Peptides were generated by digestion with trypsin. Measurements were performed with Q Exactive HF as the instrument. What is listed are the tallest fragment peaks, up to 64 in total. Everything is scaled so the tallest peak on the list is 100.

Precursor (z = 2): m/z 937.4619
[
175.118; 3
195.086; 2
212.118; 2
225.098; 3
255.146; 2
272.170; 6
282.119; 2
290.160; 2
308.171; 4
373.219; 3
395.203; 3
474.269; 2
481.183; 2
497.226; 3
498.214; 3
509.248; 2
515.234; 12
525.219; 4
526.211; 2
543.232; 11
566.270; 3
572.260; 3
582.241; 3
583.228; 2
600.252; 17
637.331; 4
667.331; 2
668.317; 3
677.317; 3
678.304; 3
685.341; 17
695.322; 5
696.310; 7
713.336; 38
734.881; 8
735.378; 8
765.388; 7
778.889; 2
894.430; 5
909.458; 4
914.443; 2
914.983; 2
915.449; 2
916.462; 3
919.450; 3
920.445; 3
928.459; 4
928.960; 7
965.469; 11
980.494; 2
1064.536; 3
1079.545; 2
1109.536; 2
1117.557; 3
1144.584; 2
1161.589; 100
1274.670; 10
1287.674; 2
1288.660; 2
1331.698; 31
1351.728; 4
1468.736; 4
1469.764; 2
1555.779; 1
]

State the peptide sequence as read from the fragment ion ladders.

Precursor neutral mass is 1872.909 Da (m/z 937.4619, charge state 2+).

y ladder as read from the C-terminus, with water plus a proton (19.018) as the base:
y1 175.118: +156.100 = R
y2 272.170: +97.052 = P
y3 373.219: +101.049 = T
y4 474.269: +101.050 = T
y5 637.331: +163.062 = Y
y6 765.388: +128.057 = Q
y7 894.430: +129.042 = E
y8 965.469: +71.039 = A
y9 1064.536: +99.067 = V
y10 1161.589: +97.053 = P
y11 1274.670: +113.081 = L/I
y12 1331.698: +57.028 = G
y14 1555.779: +224.081 = perhaps H + S (order unknown)
What remains between the final y ion and the whole peptide (MH+)? 318.14 = an unresolved gap

b ions in order from the N-terminus, measured from a proton (1.007):
b? 543.232: +542.225 = an unresolved gap
b? 600.252: +57.020 = G
b? 713.336: +113.084 = L/I
b? 909.458: +196.122 = perhaps P + V (order unknown)
b? 980.494: +71.036 = A
b? 1109.536: +129.042 = E

So far the sequence reads [gap 318.14][gap 224.081]GLPVAEQYTTPR, with masses in place of the unread parts. Read L as L or I.

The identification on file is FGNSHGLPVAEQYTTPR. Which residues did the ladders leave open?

FGN weighs 318.133, for the gap of 318.14.
SH weighs 224.091, for the gap of 224.081.
Peptide mass: 1872.912 Da (calculated).

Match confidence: 99%
Peaks accounted for: 175.118 y1 | 195.086 HG internal | 225.098 SH internal | 255.146 y2-17 | 272.170 y2 | 282.119 SHG internal | 308.171 HGL internal | 373.219 y3 | 395.203 SHGL internal | 474.269 y4 | 515.234 a5 | 525.219 b5-18 | 543.232 b5 | 572.260 a6 | 582.241 b6-18 | 583.228 b6-17 | 600.252 b6 | 637.331 y5 | 685.341 a7 | 695.322 b7-18 | 696.310 b7-17 | 713.336 b7 | 734.881 y13(2+) | 735.378 y13(2+)+i | 765.388 y6 | 894.430 y7 | 909.458 b9 | 928.459 parent-18(2+) | 928.960 parent-18(2+)+i | 965.469 y8 | 980.494 b10 | 1064.536 y9 | 1109.536 b11 | 1161.589 y10 | 1274.670 y11 | 1331.698 y12 | 1555.779 y14